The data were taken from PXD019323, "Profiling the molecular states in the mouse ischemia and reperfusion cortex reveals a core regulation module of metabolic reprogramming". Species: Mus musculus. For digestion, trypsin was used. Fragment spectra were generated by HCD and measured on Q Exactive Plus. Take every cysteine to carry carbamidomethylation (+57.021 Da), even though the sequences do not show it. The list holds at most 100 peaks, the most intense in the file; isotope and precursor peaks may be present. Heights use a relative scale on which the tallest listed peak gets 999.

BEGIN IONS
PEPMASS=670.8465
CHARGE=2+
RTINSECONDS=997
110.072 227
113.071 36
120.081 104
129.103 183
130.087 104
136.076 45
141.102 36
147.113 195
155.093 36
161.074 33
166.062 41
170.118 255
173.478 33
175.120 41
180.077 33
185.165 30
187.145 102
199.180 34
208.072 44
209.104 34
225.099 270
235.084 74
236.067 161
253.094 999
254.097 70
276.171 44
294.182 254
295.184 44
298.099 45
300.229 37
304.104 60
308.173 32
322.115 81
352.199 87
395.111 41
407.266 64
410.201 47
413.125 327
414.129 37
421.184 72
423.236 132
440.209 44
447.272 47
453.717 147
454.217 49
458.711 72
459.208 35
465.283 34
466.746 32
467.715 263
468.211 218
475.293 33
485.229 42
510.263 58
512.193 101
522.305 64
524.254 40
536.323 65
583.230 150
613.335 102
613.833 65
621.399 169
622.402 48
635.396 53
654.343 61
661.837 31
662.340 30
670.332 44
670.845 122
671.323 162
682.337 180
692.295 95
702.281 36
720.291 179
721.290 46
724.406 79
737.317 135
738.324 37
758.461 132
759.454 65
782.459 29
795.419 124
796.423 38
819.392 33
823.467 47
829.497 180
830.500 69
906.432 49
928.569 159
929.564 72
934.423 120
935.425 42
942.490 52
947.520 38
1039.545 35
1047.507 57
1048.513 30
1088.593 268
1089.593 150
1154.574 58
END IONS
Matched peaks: 110.07 is imm. H | 120.08 is imm. F | 129.10 is y1-H2O | 130.09 is y1-NH3 | 147.11 is y1 | 209.10 is AH internal | 225.10 is a2 | 235.08 is b2-H2O | 253.09 is b2 | 254.10 is b2 isotope | 276.17 is y2-H2O | 294.18 is y2 | 295.18 is y2 isotope | 298.10 is HC internal | 308.17 is VAH internal | 352.20 is HK[hydroxyisobutyryl] internal | 395.11 is b3-H2O | 407.27 is y3 | 413.13 is b3 | 414.13 is b3 isotope | 423.24 is AHK[hydroxyisobutyryl] internal | 458.71 is b7-H2O^2+ | 459.21 is b7-H2O^2+ isotope | 465.28 is HK[hydroxyisobutyryl]L internal | 467.72 is b7^2+ | 475.29 is K[hydroxyisobutyryl]LF internal | 512.19 is b4 | 522.31 is VAHK[hydroxyisobutyryl] internal | 524.25 is b8^2+ | 536.32 is AHK[hydroxyisobutyryl]L internal | 583.23 is b5 | 613.34 is y9^2+ | 613.83 is y9^2+ isotope | 621.40 is y4 | 622.40 is y4 isotope | 661.84 is prec-H2O^2+ | 662.34 is prec-H2O^2+ isotope | 670.85 is prec^2+ | 692.30 is a6 | 702.28 is b6-H2O | 720.29 is b6 | 721.29 is b6 isotope | 758.46 is y5 | 829.50 is y6 | 830.50 is y6 isotope | 906.43 is a7 | 928.57 is y7 | 929.56 is y7 isotope | 934.42 is b7 | 935.43 is b7 isotope | 1047.51 is b8 | 1048.51 is b8 isotope | 1088.59 is y8 | 1089.59 is y8 isotope
Candidate peptides: {"DHCVAHK[hydroxyisobutyryl]LFK": 0.90}
PTMs: hydroxyisobutyrylation on K7
Elemental formula: C60H93N17O16S
Theoretical neutral mass: 1339.6707 Da
Error: +5.8 ppm
Explained intensity: 67%
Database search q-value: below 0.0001
Source protein: Cytochrome b-c1 complex subunit 6, mitochondrial (Uqcrh, P99028)
Residues: 77-86
Order not fixed by the main ion series: none